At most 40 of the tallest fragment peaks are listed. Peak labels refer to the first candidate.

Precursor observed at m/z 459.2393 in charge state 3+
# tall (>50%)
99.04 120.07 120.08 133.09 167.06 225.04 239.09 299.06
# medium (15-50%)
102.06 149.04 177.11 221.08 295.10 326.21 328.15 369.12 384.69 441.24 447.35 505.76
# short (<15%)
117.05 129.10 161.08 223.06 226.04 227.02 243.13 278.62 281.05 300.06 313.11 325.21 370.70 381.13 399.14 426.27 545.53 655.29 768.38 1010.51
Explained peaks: 120.07: y1 +T; 278.62: b4²⁺; 655.29: b5 +V; 328.15: b5²⁺; 768.38: b6 +L; 384.69: b6²⁺; 441.24: b7²⁺ +L; 1010.51: b8 +E; 505.76: b8²⁺; 102.06: y1-H2O; 120.08: imm(F)
Likeliest peptide: RDHM[Oxidation]VLLEFVT
Conf.: confident
Lower-ranked matches: none
Error: -0.4 ppm; Backbone bonds with an ion: 6 of 10; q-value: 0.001; From protein: Green fluorescent protein (GFP, P42212); Protein positions: 215-225; Precursor neutral mass: 1374.696 Da; Termini: one end was not made by the enzyme

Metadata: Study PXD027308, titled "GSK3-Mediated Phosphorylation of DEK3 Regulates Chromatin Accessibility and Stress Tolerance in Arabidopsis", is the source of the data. The sample comes from Arabidopsis thaliana. Sample conditions: material: seedling nuclei; time: 10 days old; genotype: DEK3 T313D-GFP (phospho-mimic); treatment: GFP immunoprecipitation; extract: anti-GFP pull-down of cross-linked nuclear extract. Digested with trypsin. Fragment spectra were generated by HCD and measured on Q Exactive.